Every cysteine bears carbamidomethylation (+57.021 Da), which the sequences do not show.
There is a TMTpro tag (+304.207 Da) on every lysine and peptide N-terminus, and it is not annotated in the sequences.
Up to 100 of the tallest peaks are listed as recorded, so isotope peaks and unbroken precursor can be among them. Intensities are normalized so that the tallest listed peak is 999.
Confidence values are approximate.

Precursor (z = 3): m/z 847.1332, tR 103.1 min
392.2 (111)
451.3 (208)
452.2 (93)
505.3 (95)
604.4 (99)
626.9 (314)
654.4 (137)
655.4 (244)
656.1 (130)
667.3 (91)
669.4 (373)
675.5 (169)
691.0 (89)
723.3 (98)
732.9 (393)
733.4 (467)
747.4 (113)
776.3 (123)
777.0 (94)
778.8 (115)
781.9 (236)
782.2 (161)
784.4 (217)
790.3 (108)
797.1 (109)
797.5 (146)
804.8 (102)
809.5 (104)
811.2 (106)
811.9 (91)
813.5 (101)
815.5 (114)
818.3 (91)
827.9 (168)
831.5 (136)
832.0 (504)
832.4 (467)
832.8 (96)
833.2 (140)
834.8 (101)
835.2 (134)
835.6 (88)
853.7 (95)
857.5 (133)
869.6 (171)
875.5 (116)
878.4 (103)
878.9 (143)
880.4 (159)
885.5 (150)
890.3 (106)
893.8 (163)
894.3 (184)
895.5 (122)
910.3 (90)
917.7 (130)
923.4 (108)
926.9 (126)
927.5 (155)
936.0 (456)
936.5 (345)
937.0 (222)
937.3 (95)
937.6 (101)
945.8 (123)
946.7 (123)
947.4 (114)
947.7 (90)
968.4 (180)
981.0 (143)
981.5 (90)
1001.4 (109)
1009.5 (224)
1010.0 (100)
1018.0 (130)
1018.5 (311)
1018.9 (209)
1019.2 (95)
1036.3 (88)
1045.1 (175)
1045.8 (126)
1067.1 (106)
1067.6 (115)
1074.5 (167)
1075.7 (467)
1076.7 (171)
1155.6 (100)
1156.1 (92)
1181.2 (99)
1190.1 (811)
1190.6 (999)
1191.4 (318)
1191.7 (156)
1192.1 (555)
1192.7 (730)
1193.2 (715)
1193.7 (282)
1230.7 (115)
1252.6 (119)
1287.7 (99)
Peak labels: nothing assigned
Best match: not identified
Precursor neutral mass: 2538.378 Da

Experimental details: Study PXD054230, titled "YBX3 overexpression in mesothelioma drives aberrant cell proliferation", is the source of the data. Sample from Homo sapiens. Proteolysis was carried out with trypsin. Spectra were recorded on Orbitrap Fusion Lumos using CID fragmentation. MS2 resolution: low (0.5 m/z tolerance).